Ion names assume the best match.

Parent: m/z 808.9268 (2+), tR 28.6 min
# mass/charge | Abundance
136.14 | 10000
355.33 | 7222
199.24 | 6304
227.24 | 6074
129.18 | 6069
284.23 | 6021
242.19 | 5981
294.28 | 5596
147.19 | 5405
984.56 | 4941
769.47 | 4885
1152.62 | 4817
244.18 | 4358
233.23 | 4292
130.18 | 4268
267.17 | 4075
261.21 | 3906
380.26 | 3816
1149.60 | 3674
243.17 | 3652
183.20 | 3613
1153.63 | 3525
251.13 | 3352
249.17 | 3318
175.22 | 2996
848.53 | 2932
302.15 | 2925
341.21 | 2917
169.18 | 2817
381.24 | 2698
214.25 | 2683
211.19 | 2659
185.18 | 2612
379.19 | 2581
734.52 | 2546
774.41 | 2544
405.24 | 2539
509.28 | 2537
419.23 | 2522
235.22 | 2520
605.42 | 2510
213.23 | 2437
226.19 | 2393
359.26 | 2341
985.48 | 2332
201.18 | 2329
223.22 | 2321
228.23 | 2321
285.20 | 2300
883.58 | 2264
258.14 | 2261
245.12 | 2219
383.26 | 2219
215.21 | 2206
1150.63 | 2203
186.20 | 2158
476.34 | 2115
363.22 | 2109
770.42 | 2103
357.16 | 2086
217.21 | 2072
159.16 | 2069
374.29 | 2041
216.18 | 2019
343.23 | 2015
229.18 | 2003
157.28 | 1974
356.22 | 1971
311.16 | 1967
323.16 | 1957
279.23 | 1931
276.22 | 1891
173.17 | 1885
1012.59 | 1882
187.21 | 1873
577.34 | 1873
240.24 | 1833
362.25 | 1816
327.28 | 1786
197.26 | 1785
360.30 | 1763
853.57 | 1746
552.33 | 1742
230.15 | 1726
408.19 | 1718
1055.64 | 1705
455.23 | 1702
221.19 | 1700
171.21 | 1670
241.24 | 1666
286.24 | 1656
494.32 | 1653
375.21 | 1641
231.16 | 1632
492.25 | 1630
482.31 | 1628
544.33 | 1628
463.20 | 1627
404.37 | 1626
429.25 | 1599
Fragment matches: y1 at 147.19, y2 at 294.28, y4 at 509.28, y6 at 769.47, y7 at 883.58, y8 at 1012.59, y9 at 1149.60, b2 at 227.24, b3 at 355.33, b5 at 605.42, b6 at 734.52, b7 at 848.53, y1-H2O at 129.18, y2-H2O at 276.22, y3-NH3 at 405.24, a2 at 199.24, a3 at 327.28, imm. Y at 136.14, b3 13C at 356.22, y6 13C at 770.42, y9 13C at 1150.63
Proposed peptides: {"LLQIHENPYSQFK": "high, 99%"}
Matched intensity: 29%
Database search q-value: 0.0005
Species: Apis mellifera

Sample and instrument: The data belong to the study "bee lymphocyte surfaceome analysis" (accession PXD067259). The sample originates from Apis mellifera. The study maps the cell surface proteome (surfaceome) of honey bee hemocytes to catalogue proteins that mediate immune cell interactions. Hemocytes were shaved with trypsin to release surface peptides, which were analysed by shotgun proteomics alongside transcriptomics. The sample: material: hemocytes; extract: cell-surface tryptic shaving peptides. Enzymatic digestion was performed using trypsin. MS2 spectra: HCD, acquired on Orbitrap Exploris 240. MS2 resolution: low (0.5 m/z tolerance).